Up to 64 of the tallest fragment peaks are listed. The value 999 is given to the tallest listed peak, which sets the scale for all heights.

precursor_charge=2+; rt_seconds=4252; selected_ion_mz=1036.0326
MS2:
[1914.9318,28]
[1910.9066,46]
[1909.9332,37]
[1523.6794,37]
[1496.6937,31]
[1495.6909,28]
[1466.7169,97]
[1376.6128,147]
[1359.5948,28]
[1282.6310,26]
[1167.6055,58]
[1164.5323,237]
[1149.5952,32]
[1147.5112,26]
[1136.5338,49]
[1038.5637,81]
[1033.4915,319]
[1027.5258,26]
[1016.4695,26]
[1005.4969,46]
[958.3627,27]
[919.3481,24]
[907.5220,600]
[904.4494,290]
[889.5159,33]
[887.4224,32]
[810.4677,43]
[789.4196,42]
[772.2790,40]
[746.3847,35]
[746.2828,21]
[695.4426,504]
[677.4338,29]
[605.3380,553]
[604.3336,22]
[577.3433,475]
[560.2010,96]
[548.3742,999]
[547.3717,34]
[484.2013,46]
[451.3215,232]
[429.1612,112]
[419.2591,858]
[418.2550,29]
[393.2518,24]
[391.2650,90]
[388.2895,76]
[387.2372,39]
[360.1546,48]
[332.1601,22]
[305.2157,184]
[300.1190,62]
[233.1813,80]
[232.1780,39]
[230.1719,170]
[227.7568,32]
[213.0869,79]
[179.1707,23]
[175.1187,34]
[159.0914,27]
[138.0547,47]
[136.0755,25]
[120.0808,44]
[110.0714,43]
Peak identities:
ion	m/z
y(1) +K(tmtpro)	451.32
y(2) +P	548.37
y(3) +F	695.44
y(4) +D	810.47
y(5) +P	907.52
y(6) +M	1038.56
y(7) +E	1167.61
y(8) +D	1282.63
y(10) +PS	1466.72
b(1) +(tmtpro)-N	419.26
b(2) +W	605.34
b(4) +PS	789.42
b(5) +D	904.45
b(6) +E	1033.49
b(7) +M	1164.53
b(9) +PD	1376.61
b(10) +F	1523.68
y(3)-H2O	677.43
y(5)-H2O	889.52
y(7)-H2O	1149.60
b(5)-NH3	887.42
b(6)-NH3	1016.47
b(7)-NH3	1147.51
b(9)-NH3	1359.59
a(1)	391.27
a(2)	577.34
a(6)	1005.50
a(7)	1136.53
a(10)	1495.69
int PD	213.09
int PSD	300.12
int PDF	360.15
int PSDE	429.16
int PSDEM	560.20
immonium F	120.08
immonium W	159.09
cleaved tag	305.22
a(10) isotope	1496.69
Ranked matches: {"(tmtpro)-NWPSDEMPDFPK(tmtpro)": "99%"}
PTMs: a TMTpro tag on the N-terminus and a TMTpro tag on K12
Monoisotopic mass: 2070.0378 Da
Mass error: +6.2 ppm
Explained intensity: 86%
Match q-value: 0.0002
From protein: Rho GTPase-activating protein 1 (ARHGAP1, Q07960)
Location: 32-43
Precursor neutral mass: 2070.051 Da

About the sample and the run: The sample was taken from Homo sapiens. Sample details: material: cells. Enzyme: trypsin. How were the ions fragmented? By HCD.